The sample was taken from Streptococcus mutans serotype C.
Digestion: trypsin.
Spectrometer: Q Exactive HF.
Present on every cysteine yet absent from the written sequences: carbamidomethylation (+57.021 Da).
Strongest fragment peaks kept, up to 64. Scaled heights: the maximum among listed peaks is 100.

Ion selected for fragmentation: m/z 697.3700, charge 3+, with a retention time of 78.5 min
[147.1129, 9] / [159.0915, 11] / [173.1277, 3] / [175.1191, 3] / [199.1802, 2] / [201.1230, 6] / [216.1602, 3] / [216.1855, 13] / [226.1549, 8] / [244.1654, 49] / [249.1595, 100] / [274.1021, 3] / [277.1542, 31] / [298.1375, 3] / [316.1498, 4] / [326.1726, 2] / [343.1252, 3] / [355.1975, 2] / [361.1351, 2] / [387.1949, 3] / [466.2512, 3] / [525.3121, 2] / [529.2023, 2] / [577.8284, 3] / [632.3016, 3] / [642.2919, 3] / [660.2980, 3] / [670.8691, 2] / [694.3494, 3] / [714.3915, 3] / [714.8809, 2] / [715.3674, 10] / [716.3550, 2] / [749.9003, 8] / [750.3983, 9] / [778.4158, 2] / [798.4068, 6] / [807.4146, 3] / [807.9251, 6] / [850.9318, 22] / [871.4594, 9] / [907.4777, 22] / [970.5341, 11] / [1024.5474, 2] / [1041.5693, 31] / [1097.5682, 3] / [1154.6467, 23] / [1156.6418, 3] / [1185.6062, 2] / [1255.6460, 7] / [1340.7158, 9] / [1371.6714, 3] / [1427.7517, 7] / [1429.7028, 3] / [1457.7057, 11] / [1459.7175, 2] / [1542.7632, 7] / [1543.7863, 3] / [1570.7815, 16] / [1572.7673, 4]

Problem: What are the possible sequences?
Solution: YILSDASWIAVRPSGTEPK [0.99]

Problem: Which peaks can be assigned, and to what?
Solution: 249.1595 a2 | 244.1654 y2 | 1041.5693 y10 | 277.1542 b2 | 1154.6467 y11 | 850.9318 y16^2+ | 907.4777 y17^2+ | 159.0915 imm W | 970.5341 y9 | 715.3674 y7 | 750.3983 y14^2+ 13C | 147.1129 y1 | 871.4594 y8 | 1340.7158 y12 | 226.1549 y2-18 | 749.9003 y14^2+ | 1427.7517 y13 | 798.4068 y15-18^2+ | 201.1230 internal LS | 316.1498 internal LSD | 714.3915 y13^2+ | 807.4146 y15^2+ | 577.8284 y11^2+ | 298.1375 internal LSD-18 | 173.1277 internal LS-28 | 274.1021 internal SDA | 1024.5474 y10-17 | 361.1351 internal SDAS | 670.8691 y12^2+ | 355.1975 y3-18

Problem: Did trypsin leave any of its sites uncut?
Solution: Missed cleavages: none.